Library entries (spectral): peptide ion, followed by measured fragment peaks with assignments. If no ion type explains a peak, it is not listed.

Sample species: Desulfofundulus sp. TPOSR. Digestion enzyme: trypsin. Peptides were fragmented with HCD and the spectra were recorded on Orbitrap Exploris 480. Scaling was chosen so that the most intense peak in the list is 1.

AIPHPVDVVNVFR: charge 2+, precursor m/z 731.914
110.072 (0.046) "imm. H"; 120.081 (0.030) "imm. F"; 157.134 (0.063) "a2";
175.120 (0.030) "y1"; 185.129 (0.029) "b2"; 207.125 (0.190) "internal PH-CO";
235.120 (0.649) "internal PH"; 282.182 (0.020) "b3"; 391.247 (0.037) "a4";
411.226 (0.011) "internal PVDV"; 419.242 (0.073) "b4"; 522.796 (0.047) "y9^2+";
523.298 (0.049) "y9^2+ iso1"; 535.303 (0.012) "y4"; 582.322 (0.035) "y10-H2O^2+";
591.328 (0.087) "y10^2+"; 639.853 (0.200) "y11^2+"; 640.355 (0.215) "y11^2+ iso1";
848.466 (0.051) "y7"; 947.533 (0.043) "y8"; 1027.562 (0.015) "y9-NH3";
1044.588 (1.000) "y9"; 1181.647 (0.053) "y10"; 1278.700 (0.057) "y11"
Confidence: 99%

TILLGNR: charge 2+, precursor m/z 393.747
158.093 (0.044) "y1-NH3"; 175.120 (0.188) "y1"; 187.145 (0.902) "a2";
199.181 (0.061) "internal IL-CO"; 215.140 (0.261) "b2"; 227.177 (0.025) "internal IL";
328.225 (0.033) "b3"; 329.157 (0.038) "y3-NH3"; 346.185 (0.178) "y3";
442.246 (0.043) "y4-NH3"; 459.270 (0.300) "y4"; 555.332 (0.070) "y5-NH3";
572.353 (1.000) "y5"
Confidence: 98%

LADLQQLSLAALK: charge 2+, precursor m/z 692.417
101.072 (0.146) "imm. Q"; 129.103 (0.242) "y1-H2O"; 130.087 (0.066) "y1-NH3";
147.114 (0.141) "y1"; 157.134 (0.398) "a2"; 173.130 (0.109) "internal LS-CO";
185.130 (0.352) "b2"; 201.124 (0.276) "internal LS"; 229.121 (0.092) "internal DL";
242.151 (0.087) "internal LQ"; 260.200 (0.098) "y2"; 300.156 (1.000) "b3";
331.235 (0.130) "y3"; 357.180 (0.078) "internal DLQ"; 385.247 (0.190) "y4-NH3";
402.275 (0.195) "y4"; 413.243 (0.163) "b4"; 428.215 (0.078) "internal ADLQ";
477.297 (0.158) "y9-H2O^2+"; 515.359 (0.096) "y5"; 541.303 (0.099) "b5";
602.390 (0.443) "y6"; 669.367 (0.068) "b6"; 715.474 (0.483) "y7";
825.510 (0.081) "y8-H2O"; 826.510 (0.228) "y8-NH3"; 843.534 (0.717) "y8";
953.582 (0.095) "y9-H2O"; 954.576 (0.265) "y9-NH3"; 971.598 (0.829) "y9";
1067.644 (0.070) "y10-NH3"; 1084.674 (0.141) "y10"; 1182.691 (0.077) "y11-NH3";
1199.698 (0.312) "y11"; 1270.753 (0.143) "y12"
Confidence: 99%

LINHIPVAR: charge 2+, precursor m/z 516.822
110.072 (0.114) "imm. H"; 158.093 (0.024) "y1-NH3"; 175.119 (0.170) "y1";
199.181 (0.327) "a2"; 223.157 (0.034) "internal HI-CO"; 224.116 (0.042) "internal NH-CO";
227.176 (0.123) "b2"; 246.158 (0.021) "y2"; 251.152 (0.033) "internal HI";
252.110 (0.155) "internal NH"; 341.220 (0.039) "b3"; 346.715 (0.146) "y6^2+";
365.195 (0.135) "internal INH"; 395.224 (0.087) "y7-NH3^2+"; 403.737 (0.355) "y7^2+";
425.251 (0.042) "y4-NH3"; 442.279 (1.000) "y4"; 450.284 (0.153) "a4";
451.766 (0.055) "y8-NH3^2+"; 460.278 (0.109) "y8^2+"; 461.252 (0.036) "b4-NH3";
478.279 (0.193) "b4"; 508.309 (0.093) "precursor-NH3^2+"; 555.363 (0.401) "y5";
563.368 (0.062) "a5"; 591.363 (0.104) "b5"; 692.422 (0.279) "y6";
789.442 (0.047) "y7-NH3"; 806.467 (0.514) "y7"; 919.548 (0.021) "y8"
Confidence: 99%